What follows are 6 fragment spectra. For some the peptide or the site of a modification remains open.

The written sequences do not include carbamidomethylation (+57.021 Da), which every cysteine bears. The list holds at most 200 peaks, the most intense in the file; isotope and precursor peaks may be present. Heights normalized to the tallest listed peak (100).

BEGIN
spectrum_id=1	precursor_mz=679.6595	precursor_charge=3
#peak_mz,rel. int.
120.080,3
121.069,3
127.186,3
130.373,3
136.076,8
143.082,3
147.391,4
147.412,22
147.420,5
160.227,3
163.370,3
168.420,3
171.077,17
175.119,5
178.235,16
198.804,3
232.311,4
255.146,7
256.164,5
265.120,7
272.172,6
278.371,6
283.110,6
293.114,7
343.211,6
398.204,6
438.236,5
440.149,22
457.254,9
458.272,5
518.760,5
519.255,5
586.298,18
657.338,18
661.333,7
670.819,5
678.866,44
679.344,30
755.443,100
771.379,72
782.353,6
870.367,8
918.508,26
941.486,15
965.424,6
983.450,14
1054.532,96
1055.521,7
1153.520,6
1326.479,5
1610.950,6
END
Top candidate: GSTGDQGPP(+15.99)GLP(+15.99)GINAENAPR
Confidence: favoured
Neutral mass: 2035.957 Da
Annotation: 143.082 -> internal P(+15.99)G-CO, 171.077 -> internal P(+15.99)G, 175.119 -> y1+, 255.146 -> y2-NH3+, 272.172 -> y2+, 343.211 -> y3+, 398.204 -> internal P(+15.99)GIN, 457.254 -> y4+, 518.760 -> y10-H2O++, 519.255 -> y10-NH3++, 586.298 -> y5+, 657.338 -> y6+, 771.379 -> y7+, 870.367 -> b10+, 941.486 -> y9+, 983.450 -> b11+, 1054.532 -> y10+, 1153.520 -> b13+

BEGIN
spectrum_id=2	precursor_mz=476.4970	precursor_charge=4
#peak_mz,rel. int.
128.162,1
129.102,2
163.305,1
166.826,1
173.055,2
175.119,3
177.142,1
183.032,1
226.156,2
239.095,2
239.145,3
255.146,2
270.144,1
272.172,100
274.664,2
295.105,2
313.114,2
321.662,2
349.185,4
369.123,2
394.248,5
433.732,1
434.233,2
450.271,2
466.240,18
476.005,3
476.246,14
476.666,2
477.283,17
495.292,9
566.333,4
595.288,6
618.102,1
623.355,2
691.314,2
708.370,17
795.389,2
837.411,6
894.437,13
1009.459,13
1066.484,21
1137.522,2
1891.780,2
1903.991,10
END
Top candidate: KPPATAGN(+0.98)GEIEPPRDPR
Confidence: probable
Modified residues: deamidation on N8; Molecular formula: C81H131N25O28; Error: -0.3 ppm; Matched intensity: 50%; Backbone bonds with an ion: 9 of 17; Neutral mass: 1901.959 Da; Order taken from the database: K1-P2, P3-A4, N8-G9, E10-I11, E12-D16
Annotation: 173.055 -> internal GN(+0.98), 175.119 -> y1+, 226.156 -> b2+, 239.145 -> b5-H2O++, 255.146 -> y2-NH3+, 270.144 -> internal PAT, 272.172 -> y2+, 274.664 -> b6-H2O++, 394.248 -> b4+, 433.732 -> y7++, 466.240 -> internal PPRD, 495.292 -> b5+, 566.333 -> b6+, 623.355 -> b7+, 795.389 -> b9+

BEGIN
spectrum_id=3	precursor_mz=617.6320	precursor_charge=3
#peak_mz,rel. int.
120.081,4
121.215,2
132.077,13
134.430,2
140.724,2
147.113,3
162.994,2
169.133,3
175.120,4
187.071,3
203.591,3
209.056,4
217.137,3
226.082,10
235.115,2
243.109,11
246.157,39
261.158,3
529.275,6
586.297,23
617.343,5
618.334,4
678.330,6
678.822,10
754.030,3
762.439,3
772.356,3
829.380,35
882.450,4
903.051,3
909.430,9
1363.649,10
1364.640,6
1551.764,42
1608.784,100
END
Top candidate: no peptide assigned
Neutral mass: 1849.874 Da

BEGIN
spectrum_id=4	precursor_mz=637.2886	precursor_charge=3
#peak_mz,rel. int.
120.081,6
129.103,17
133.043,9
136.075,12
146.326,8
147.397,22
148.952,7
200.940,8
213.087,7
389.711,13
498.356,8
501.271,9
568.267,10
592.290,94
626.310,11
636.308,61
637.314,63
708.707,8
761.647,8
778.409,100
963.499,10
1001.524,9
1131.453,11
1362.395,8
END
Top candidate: WRAPDCCGGAPLTEYR with an M+1 precursor
Confidence: probable
Modified residues: only the fixed ones; Molecular formula: C81H121N25O25S2; Matched intensity: 36%; Backbone bonds with an ion: 4 of 15; Neutral mass: 1908.844 Da (M+1 peak); Order taken from the database: W1-D5, G8-A10, P11-L12, T13-R16
Annotation: 133.043 -> immonium C(cam), 136.075 -> immonium Y, 213.087 -> internal PD, 389.711 -> y6++, 568.267 -> y4+, 626.310 -> b5+, 778.409 -> y6+, 963.499 -> y9+, 1131.453 -> b10+

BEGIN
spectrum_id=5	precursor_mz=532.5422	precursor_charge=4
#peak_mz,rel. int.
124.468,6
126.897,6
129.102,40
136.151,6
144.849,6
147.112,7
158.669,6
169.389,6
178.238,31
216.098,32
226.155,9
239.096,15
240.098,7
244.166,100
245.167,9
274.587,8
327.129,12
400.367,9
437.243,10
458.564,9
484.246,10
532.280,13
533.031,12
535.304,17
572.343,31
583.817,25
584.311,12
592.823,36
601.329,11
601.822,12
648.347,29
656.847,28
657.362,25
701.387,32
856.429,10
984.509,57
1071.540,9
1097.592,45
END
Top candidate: KLDDIRDQLSQLESQIPK with an M+1 precursor
Confidence: probable
Modified residues: none; Molecular formula: C91H156N26O32; Matched intensity: 63%; Backbone bonds with an ion: 8 of 17; Neutral mass: 2126.140 Da (M+1 peak); Order taken from the database: K1-Q8, S14-I16
Annotation: 129.102 -> y1-H2O+, 147.112 -> y1+, 216.098 -> internal SQ, 226.155 -> y2-H2O+, 244.166 -> y2+, 245.167 -> y2+ isotope, 484.246 -> b8-NH3++, 572.343 -> y5+, 583.817 -> b10-H2O++, 584.311 -> b10-NH3++, 592.823 -> b10++, 656.847 -> b11++, 701.387 -> y6+, 984.509 -> b8+, 1097.592 -> b9+

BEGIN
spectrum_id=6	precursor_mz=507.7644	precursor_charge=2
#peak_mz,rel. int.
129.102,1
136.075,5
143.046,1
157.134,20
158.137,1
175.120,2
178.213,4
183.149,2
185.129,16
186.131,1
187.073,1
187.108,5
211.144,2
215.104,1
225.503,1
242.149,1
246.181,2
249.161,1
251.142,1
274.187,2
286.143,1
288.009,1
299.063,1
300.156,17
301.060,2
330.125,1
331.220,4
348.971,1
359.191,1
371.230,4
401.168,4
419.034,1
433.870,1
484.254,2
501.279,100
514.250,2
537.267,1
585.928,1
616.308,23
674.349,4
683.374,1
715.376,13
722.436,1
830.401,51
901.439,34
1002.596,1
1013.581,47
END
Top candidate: IADVDPATGR
Confidence: secure
Modified residues: none; Molecular formula: C42H71N13O16; Error: +0.1 ppm; Matched intensity: 75%; Backbone bonds with an ion: 6 of 9; Neutral mass: 1013.514 Da; Specificity: one end was not made by the enzyme; Order taken from the database: P6-G9
Annotation: 157.134 -> a2+, 158.137 -> a2+ isotope, 175.120 -> y1+, 185.129 -> b2+, 186.131 -> b2+ isotope, 187.073 -> internal AD, 187.108 -> internal DV-CO, 215.104 -> internal DV, 251.142 -> y5++, 286.143 -> internal ADV, 300.156 -> b3+, 401.168 -> internal ADVD, 484.254 -> y5-NH3+, 501.279 -> y5+, 514.250 -> b5+, 616.308 -> y6+, 715.376 -> y7+, 830.401 -> y8+, 901.439 -> y9+

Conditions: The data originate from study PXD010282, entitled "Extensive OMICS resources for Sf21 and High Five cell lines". Species listed for the study: Spodoptera frugiperda and Trichoplusia ni. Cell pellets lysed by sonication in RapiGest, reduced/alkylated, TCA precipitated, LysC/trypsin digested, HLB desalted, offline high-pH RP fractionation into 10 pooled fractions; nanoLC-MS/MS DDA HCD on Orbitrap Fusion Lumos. The protease here was trypsin. The software merged each recognised isotope cluster into one peak at charge 1.